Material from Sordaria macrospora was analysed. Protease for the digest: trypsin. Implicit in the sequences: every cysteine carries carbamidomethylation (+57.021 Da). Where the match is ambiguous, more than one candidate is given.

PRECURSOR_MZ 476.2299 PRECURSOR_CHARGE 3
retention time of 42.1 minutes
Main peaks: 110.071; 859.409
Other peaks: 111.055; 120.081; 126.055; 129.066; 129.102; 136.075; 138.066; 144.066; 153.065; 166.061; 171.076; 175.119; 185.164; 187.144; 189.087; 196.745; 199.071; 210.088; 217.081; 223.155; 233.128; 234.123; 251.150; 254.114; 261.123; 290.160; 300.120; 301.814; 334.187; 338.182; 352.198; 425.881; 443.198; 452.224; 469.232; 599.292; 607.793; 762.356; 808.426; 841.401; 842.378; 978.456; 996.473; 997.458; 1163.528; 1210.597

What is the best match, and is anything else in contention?
DTTLHPYFNYR - 0.99

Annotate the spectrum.
859.409 y6 | 110.071 Imm-H | 189.087 a2 | 599.292 y4 | 996.473 y7 | 762.356 y5 | 352.198 int TLH | 120.081 Imm-F | 251.150 int LH | 233.128 int PY-CO | 452.224 y3 | 217.081 b2 | 175.119 y1 | 334.187 int TLH-H2O | 136.075 Imm-Y | 261.123 int PY | 1210.597 y9 | 842.378 y6-NH3 | 338.182 y2 | 223.155 int LH-CO | 199.071 b2-H2O | 300.120 b3-H2O

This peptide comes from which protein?
S-adenosyl-L-methionine-dependent methyltransferase (SMACR_12883, A0A8S8ZAW5), residues 270 to 280 (not unique: other genes encoding it, 1).